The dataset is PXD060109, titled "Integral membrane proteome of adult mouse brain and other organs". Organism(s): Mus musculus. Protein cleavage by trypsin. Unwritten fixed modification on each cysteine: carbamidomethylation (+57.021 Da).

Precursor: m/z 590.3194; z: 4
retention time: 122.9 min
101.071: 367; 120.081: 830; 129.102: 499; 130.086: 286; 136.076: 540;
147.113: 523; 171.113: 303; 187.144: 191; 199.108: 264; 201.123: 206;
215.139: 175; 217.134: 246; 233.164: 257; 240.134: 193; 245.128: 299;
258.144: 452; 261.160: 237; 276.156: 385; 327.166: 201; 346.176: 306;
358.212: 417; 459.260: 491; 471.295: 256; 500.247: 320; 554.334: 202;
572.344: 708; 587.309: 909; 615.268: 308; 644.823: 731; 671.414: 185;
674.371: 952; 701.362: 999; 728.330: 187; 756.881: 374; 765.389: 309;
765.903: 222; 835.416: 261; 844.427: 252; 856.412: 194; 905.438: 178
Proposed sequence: TPFLLVGTQIDLRDDPSTIEK (confidence 99%)
PTMs: none; Error: +0.3 ppm; Species: Mus musculus; Neutral mass: 2357.248 Da; Order taken from the database: T1-P2, G7-T8, L12-D15, P16-I19
Explained peaks:
147.11	y1
276.16	y2
674.37	y6
587.31	y10 2+
644.82	y11 2+
701.36	y12 2+
765.39	y13 2+
844.43	y15 2+
199.11	b2
346.18	b3
459.26	b4
572.34	b5
671.41	b6
129.10	y1-H2O
130.09	y1-NH3
258.14	y2-H2O
756.88	y13-NH3 2+
835.42	y15-H2O 2+
554.33	b5-H2O
171.11	a2
187.14	internal TI-CO
215.14	internal TI
217.13	internal PF-CO
233.16	internal FL-CO
245.13	internal PF
261.16	internal FL
358.21	internal PFL
471.30	internal PFLL
500.25	internal DLRD
101.07	immonium Q
120.08	immonium F